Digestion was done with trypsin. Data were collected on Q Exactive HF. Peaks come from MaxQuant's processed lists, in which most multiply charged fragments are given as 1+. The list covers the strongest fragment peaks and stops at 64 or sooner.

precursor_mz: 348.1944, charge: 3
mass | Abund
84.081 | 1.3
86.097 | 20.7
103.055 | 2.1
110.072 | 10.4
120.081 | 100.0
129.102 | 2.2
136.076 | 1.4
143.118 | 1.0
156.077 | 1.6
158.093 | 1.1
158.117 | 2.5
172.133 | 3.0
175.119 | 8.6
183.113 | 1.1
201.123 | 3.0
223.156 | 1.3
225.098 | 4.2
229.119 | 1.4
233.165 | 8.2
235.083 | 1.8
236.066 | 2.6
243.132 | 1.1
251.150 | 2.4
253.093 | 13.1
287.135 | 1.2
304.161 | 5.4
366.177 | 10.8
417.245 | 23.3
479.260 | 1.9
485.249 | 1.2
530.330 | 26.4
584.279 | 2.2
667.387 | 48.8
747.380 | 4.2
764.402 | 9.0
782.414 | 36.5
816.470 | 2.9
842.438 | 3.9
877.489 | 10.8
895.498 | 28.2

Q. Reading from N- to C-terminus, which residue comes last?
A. Arginine (R).

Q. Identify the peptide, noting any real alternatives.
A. FLDHLLER - near certain

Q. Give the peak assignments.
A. 86.097 [imm L/I], 110.072 [imm H], 120.081 [imm F], 158.093 [y1-NH3], 175.119 [y1], 201.123 [internal LD-CO], 223.156 [internal HL-CO], 225.098 [internal DH-CO], 229.119 [internal LD], 233.165 [a2], 243.132 [internal LE], 251.150 [internal HL], 253.093 [internal DH], 287.135 [y2-NH3], 304.161 [y2], 366.177 [internal LDH], 417.245 [y3], 479.260 [internal LDHL], 530.330 [y4], 667.387 [y5], 764.402 [y6-H2O], 782.414 [y6], 877.489 [y7-H2O], 895.498 [y7]

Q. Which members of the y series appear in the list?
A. y1, y2, y3, y4, y5, y6 and y7.

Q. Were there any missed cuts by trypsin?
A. Zero missed sites.

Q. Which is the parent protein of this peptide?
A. SCY1-like protein 2 B (SCYL2B, Q9C9H8), residues 354 to 361; number of other genes with the same peptide: 4.

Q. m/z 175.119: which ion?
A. At m/z 175.119 the ion is y1, which denotes the last residue (R), charge 1+.